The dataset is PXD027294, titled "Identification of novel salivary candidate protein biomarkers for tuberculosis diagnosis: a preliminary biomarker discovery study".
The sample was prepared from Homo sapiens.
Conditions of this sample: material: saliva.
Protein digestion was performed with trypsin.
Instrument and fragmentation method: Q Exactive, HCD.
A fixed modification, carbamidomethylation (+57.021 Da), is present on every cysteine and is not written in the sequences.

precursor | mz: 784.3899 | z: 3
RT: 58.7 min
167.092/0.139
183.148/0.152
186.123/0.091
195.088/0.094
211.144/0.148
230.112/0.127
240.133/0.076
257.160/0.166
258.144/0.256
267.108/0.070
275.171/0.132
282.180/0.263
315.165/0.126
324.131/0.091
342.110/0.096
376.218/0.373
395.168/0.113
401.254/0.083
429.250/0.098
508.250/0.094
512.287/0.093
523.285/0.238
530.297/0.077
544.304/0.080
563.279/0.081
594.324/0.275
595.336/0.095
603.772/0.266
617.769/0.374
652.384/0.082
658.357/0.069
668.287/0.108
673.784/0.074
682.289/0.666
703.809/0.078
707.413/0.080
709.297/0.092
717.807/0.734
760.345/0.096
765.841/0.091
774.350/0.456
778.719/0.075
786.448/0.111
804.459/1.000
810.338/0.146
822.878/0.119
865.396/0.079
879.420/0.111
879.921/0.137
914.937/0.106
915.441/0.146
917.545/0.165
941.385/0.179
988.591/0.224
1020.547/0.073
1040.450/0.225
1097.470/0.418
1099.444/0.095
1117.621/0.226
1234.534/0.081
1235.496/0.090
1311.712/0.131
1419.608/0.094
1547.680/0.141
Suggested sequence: KGETFSCMVGHEALPLAFTQK
Reliability: 0.99
Mods: only the fixed ones | Bond coverage: 16 of 20 | Stretches of unproven order: K1-G2, T4-F5, S6-C7, Q20-K21
Peak annotations: y2 at 275.171; y3 at 376.218; y4 at 523.285; y5 at 594.324; y6 at 707.413; y7 at 804.459; y8 at 917.545; y9 at 988.591; y10 at 1117.621; y12 at 1311.712; b2 at 186.123; b3 at 315.165; b5 at 563.279; b7 at 810.338; b8 at 941.385; b9 at 1040.450; b10 at 1097.470; b11 at 1234.534; b11^2 at 617.769; b12^2 at 682.289; b13^2 at 717.807; b14 at 1547.680; b14^2 at 774.350; b15^2 at 822.878; b16^2 at 879.420; b17^2 at 914.937; y2-H2O at 257.160; y2-NH3 at 258.144; y7-H2O at 786.448; b12-NH3^2 at 673.784; b13-NH3^2 at 709.297; b14-NH3^2 at 765.841; prec-NH3^3 at 778.719; internal GH-CO at 167.092; internal LP-CO at 183.148; internal GH at 195.088; internal LP at 211.144; internal TQ at 230.112; internal HE at 267.108; internal ALP at 282.180; internal GHE at 324.131; internal GHEA at 395.168; internal PLAF at 429.250; internal PLAFT at 530.297; internal PLAFTQ at 658.357; b16^2 13C at 879.921; b17^2 13C at 915.441